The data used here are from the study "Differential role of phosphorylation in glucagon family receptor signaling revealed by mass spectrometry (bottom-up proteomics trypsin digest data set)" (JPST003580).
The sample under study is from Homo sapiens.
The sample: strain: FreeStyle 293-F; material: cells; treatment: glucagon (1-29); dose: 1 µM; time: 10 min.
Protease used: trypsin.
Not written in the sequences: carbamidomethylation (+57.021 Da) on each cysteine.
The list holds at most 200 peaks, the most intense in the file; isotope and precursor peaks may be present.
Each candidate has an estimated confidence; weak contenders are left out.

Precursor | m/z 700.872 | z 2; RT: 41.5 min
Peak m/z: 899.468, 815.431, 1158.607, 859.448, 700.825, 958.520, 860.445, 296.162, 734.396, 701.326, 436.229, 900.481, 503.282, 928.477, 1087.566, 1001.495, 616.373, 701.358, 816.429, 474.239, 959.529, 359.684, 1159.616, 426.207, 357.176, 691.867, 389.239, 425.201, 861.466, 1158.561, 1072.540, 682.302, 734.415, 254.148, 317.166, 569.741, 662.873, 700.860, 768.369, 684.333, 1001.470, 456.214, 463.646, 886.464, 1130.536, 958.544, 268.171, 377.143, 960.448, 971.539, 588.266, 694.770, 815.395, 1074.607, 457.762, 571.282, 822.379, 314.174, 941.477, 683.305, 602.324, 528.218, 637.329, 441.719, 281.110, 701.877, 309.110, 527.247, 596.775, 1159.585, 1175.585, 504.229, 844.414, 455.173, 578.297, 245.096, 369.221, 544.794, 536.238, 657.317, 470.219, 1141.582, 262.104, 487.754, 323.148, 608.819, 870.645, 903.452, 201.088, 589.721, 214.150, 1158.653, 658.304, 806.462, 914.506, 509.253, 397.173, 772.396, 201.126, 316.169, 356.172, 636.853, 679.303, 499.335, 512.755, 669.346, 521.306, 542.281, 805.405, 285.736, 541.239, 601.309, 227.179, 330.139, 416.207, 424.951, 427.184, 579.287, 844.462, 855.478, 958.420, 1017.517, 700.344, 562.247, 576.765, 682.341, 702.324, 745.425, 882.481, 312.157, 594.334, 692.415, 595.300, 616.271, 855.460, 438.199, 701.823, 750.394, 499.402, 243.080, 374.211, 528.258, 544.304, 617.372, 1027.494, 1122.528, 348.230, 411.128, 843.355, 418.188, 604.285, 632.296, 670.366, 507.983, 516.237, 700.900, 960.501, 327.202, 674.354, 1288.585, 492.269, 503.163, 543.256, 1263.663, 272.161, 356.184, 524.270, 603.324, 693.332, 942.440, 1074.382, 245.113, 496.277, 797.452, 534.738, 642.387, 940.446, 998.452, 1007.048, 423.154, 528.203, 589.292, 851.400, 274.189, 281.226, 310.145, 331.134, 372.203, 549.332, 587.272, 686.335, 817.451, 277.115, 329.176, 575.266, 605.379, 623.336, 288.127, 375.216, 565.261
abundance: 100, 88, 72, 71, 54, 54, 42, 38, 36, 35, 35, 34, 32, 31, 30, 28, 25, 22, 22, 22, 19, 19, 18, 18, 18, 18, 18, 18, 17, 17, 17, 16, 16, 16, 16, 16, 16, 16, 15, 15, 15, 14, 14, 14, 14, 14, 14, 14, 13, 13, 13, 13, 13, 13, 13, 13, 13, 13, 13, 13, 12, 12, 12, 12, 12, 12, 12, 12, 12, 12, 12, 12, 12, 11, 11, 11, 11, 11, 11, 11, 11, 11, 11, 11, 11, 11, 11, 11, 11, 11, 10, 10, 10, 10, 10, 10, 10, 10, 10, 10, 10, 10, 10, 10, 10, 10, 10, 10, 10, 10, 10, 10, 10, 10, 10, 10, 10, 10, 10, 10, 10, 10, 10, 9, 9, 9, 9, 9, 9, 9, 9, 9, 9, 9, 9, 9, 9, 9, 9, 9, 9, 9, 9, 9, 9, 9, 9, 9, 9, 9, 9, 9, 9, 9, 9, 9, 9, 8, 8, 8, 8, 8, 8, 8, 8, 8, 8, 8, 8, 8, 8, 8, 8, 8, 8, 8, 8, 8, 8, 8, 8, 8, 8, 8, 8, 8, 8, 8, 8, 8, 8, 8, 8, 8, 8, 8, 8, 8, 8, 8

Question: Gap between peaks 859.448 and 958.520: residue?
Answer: Delta = 99.072; match: valine (V) (residue mass 99.068).

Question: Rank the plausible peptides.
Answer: EIAEVNEINLEK [99%]

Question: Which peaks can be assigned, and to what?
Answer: 296.16 (b3-H2O); 314.17 (b3); 357.18 (internal NEI); 389.24 (y3); 425.20 (b4-H2O); 503.28 (y4); 524.27 (b5-H2O); 542.28 (b5); 571.28 (y10-NH3(2+)); 616.37 (y5); 617.37 (y5+i); 691.87 (prec-H2O(2+)); 859.45 (y7); 860.45 (y7+i); 941.48 (y8-NH3); 958.52 (y8); 959.53 (y8+i); 1087.57 (y9); 1141.58 (y10-NH3); 1158.61 (y10); 1159.62 (y10+i)

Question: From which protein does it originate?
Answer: Kinetochore-associated protein 1 (KNTC1, P50748), residues 1803 to 1814.

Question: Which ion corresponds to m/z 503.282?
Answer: m/z 503.282 is assigned as y4, that is, the last 4 residues (NLEK), charge 1+.

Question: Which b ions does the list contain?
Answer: b3 and b5.